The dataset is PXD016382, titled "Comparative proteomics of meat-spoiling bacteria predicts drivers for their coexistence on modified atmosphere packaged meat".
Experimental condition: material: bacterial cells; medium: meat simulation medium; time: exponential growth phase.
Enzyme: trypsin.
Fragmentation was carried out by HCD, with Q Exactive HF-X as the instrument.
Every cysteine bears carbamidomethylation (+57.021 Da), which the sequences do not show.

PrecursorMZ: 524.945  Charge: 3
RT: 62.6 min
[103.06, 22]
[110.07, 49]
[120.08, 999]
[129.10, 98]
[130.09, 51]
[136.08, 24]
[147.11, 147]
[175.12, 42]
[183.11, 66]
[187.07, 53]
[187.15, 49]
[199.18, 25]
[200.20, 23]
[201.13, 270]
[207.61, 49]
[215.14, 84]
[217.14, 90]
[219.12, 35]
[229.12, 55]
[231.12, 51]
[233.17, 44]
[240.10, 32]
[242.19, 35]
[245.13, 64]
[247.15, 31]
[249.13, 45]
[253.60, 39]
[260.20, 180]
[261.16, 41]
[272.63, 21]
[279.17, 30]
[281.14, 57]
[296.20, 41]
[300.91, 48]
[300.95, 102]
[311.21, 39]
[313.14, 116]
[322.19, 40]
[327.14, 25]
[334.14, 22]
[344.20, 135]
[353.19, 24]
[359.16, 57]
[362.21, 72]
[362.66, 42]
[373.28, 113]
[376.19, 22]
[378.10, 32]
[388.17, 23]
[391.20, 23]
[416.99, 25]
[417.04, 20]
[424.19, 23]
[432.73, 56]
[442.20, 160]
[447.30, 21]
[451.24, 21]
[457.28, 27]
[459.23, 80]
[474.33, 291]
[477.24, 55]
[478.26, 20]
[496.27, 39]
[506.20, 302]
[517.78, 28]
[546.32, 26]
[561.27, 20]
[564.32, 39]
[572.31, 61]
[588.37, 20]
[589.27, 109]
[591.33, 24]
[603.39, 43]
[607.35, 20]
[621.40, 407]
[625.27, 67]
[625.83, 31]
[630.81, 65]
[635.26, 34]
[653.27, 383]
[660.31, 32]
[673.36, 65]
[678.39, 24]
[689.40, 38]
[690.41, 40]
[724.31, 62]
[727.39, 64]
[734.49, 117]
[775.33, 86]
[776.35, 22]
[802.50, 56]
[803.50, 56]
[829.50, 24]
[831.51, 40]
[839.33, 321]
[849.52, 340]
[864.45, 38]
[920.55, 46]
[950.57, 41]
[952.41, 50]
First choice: KDDM[Oxidation]FADLFTLLK
Confidence: 0.99
PTMs: oxidation on M4 | Molecular formula: C72H113N15O22S | Cleavages seen: 10 of 12 | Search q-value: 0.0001 | Taxon: Carnobacterium maltaromaticum | Stretches of unproven order: K1-D3
Fragment annotation:
  120.08 immonium F
  129.10 y_1-H2O
  130.09 y_1-NH3
  147.11 y_1
  187.07 internal AD
  187.15 y_3 2+
  201.13 internal DL-CO
  215.14 internal TL
  219.12 internal FA
  229.12 internal DL
  231.12 internal FT-H2O
  233.17 internal LF-CO
  242.19 y_2-H2O
  249.13 internal FT
  253.60 b_4 2+
  260.20 y_2
  261.16 internal LF
  311.21 y_5 2+
  327.14 b_5 2+
  334.14 internal FAD
  344.20 internal LFT-H2O
  359.16 b_3
  362.21 internal LFT
  362.66 b_6 2+
  373.28 y_3
  376.19 internal DLF
  378.10 internal DDM[Oxidation]
  442.20 b_4-CH4SO
  474.33 y_4
  477.24 internal DLFT
  506.20 b_4
  589.27 b_5-CH4SO
  603.39 y_5-H2O
  621.40 y_5
  635.26 b_5-H2O
  653.27 b_5
  660.31 b_6-CH4SO
  724.31 b_6
  734.49 y_6
  775.33 b_7-CH4SO
  831.51 y_7-H2O
  839.33 b_7
  849.52 y_7
  920.55 y_8
  952.41 b_8